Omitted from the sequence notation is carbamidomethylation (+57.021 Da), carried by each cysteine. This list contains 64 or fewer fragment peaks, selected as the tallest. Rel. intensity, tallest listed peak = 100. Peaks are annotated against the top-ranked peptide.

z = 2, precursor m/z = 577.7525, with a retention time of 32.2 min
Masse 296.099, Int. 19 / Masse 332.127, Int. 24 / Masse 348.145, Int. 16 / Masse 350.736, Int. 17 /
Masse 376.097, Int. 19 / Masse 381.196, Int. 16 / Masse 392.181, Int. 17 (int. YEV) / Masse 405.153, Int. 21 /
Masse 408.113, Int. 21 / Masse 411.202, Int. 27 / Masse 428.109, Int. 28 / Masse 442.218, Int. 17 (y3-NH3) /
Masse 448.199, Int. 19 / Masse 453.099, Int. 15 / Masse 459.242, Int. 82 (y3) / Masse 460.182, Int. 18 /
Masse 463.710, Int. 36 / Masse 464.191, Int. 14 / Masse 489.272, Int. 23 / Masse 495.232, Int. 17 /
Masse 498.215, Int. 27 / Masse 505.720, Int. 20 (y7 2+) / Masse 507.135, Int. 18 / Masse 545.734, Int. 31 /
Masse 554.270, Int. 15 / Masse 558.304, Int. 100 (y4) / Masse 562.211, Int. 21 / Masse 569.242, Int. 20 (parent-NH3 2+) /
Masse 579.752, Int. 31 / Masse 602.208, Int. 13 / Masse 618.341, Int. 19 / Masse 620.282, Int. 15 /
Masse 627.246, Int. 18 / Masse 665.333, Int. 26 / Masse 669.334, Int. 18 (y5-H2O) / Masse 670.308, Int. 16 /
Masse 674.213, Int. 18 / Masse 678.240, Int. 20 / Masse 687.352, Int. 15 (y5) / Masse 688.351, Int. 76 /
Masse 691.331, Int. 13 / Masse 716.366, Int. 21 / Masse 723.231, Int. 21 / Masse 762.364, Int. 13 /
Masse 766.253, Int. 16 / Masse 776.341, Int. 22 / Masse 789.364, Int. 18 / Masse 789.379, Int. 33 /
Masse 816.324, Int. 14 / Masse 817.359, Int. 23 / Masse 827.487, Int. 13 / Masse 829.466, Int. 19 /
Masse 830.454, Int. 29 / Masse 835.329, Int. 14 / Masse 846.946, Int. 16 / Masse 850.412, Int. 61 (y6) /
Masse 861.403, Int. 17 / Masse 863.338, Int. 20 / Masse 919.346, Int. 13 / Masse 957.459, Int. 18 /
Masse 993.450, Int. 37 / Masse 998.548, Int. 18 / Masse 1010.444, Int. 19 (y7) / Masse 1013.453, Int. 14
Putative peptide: GSCYEVHFR (99%)
Mods: only the fixed ones
Theoretical neutral mass: 1153.4975 Da
Precursor error: -6.1 ppm
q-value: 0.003

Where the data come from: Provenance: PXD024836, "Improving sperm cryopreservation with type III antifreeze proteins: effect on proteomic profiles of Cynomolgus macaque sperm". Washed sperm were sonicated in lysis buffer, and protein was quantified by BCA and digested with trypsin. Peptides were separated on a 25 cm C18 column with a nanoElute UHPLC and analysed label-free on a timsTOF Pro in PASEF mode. The sample: organism: Macaca fascicularis; material: sperm. Digestion: trypsin. The instrument used was timsTOF Pro.